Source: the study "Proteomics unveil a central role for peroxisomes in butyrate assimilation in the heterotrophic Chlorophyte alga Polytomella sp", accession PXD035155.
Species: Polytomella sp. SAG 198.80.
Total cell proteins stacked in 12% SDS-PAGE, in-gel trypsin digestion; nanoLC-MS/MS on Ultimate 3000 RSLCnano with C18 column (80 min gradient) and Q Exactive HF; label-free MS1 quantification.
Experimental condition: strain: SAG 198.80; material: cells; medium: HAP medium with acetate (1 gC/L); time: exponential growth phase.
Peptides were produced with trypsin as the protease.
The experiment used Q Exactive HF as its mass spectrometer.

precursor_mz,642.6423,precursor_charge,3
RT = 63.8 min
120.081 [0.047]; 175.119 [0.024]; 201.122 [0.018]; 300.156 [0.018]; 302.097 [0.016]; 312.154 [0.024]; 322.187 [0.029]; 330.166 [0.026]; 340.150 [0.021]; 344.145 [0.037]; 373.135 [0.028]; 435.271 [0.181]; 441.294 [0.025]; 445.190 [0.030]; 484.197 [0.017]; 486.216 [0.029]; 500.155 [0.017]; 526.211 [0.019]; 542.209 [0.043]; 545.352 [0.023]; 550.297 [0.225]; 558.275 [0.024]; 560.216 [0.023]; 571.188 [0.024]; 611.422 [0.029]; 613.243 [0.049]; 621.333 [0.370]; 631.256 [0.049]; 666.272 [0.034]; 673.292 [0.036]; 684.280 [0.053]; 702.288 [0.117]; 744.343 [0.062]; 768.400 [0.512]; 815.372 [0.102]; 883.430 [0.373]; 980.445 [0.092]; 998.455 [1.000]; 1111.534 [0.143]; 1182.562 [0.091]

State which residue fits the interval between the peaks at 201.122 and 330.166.
The match is glutamate (E): gap 129.044, residue mass 129.043.

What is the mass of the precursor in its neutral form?
Applying (m/z − 1.00728) × 3 yields 1924.905 Da.

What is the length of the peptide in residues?
The peptide is 17 residues long.

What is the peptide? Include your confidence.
{"ISELDDAAIDDFADLFR": 0.99}

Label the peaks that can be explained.
120.081 imm. F, 175.119 y1, 201.122 b2, 300.156 internal AID, 302.097 internal DDA, 312.154 b3-H2O, 322.187 y2, 330.166 b3, 344.145 internal LDD, 373.135 internal DDAA, 435.271 y3, 445.190 internal SELD, 550.297 y4, 558.275 b5, 621.333 y5, 744.343 b7, 768.400 y6, 815.372 b8, 883.430 y7, 980.445 y8-H2O, 998.455 y8, 1111.534 y9, 1182.562 y10

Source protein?
Uncharacterized protein (PPAR00522_LOCUS17100, A0A7S0YMV7, Polytomella parva), residues 471 to 487.